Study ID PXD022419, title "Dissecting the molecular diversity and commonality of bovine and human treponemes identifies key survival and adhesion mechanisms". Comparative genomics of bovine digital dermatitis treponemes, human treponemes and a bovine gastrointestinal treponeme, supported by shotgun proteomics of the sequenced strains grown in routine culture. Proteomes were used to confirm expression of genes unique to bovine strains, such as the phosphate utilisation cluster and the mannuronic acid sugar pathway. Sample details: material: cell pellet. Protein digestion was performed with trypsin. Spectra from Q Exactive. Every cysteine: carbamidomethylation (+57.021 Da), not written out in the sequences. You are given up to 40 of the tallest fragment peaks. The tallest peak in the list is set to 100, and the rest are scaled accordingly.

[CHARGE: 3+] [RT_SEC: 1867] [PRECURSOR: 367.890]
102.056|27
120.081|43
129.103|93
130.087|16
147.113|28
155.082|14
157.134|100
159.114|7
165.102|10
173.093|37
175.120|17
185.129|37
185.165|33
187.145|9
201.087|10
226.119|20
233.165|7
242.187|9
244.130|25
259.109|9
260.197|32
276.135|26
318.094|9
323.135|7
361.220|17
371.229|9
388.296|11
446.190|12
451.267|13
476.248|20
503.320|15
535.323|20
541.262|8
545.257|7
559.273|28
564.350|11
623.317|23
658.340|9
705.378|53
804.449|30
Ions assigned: 147.113 y1 +K, 260.197 y2 +I, 388.296 y3 +K, 503.320 y4 +D, 705.378 y6 +SD, 804.449 y7 +V, 185.129 b2 +LA, 129.103 y1-H2O, 130.087 y1-NH3, 242.187 y2-H2O, 157.134 a2, 318.094 int SDD, 371.229 int AIVS, 446.190 int SDDK
Likeliest peptide: LAIVSDDKIK
Match confidence: almost certain, 99%
Modified residues: none
Formula: C49H88N12O16
Calculated monoisotopic mass: 1100.6441 Da
Protein: Protein translocase subunit SecD (secD, A0AA87NUB8)
Residues: 345-354
Residues the ladder does not order: L1-A2, S5-D6